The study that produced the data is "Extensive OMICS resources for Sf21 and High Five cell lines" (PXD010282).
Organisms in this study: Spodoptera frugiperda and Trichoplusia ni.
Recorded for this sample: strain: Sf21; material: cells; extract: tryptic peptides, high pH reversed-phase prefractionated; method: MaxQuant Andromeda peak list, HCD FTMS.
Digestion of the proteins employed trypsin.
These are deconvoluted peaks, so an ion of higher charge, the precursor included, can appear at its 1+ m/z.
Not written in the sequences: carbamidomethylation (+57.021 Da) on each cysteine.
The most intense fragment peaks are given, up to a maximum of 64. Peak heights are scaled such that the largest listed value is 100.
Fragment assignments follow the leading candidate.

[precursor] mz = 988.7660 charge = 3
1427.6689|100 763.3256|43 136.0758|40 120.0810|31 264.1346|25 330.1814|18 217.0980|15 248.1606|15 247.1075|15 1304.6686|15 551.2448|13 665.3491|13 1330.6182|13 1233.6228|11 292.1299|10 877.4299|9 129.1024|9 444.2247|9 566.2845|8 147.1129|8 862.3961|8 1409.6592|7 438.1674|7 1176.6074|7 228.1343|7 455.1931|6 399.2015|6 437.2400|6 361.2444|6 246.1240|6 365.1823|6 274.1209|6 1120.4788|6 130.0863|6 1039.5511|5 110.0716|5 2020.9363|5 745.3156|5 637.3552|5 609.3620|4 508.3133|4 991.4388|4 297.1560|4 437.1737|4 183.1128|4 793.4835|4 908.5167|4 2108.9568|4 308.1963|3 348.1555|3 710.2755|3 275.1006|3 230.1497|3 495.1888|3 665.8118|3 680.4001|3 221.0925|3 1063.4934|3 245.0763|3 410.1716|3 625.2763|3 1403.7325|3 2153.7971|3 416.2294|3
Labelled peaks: imm. H (110.0716); imm. F (120.0810); y1-H2O (129.1024); y1-NH3 (130.0863); imm. Y (136.0758); y1 (147.1129); internal-YG (221.0925); internal-VAG (228.1343); y2-H2O (230.1497); internal-DE (245.0763); y2 (248.1606); a2 (264.1346); b2-H2O (274.1209); b2-NH3 (275.1006); b2 (292.1299); y3 (361.2444); b3-NH3 (438.1674); b3 (455.1931); b4-NH3 (495.1888); y4 (508.3133); y5 (609.3620); y6 (680.4001); b6-H2O (710.2755); y7 (793.4835); y8 (908.5167); y9 (1039.5511); y10 (1176.6074); y11 (1233.6228); y12 (1304.6686); y13 (1403.7325); y19 (2020.9363); b20-H2O (2153.7971)
Best hit: QYYGTDESGDDDNTVAGHMDLATFITK
Probability correct: 0.99
Competing matches: n/a
Mods: none
Calculated monoisotopic mass: 2963.2767 Da
Share of listed intensity explained: 43%
Backbone bonds with an ion: 16 of 26
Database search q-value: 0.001
Protein: SFRICE_000812 (LOC118262944, A0A2H1VHQ7)
Location: 105-131
Precursor neutral mass: 2963.276 Da
Residues the ladder does not order: Q1-Y2, G4-S8, G9-T14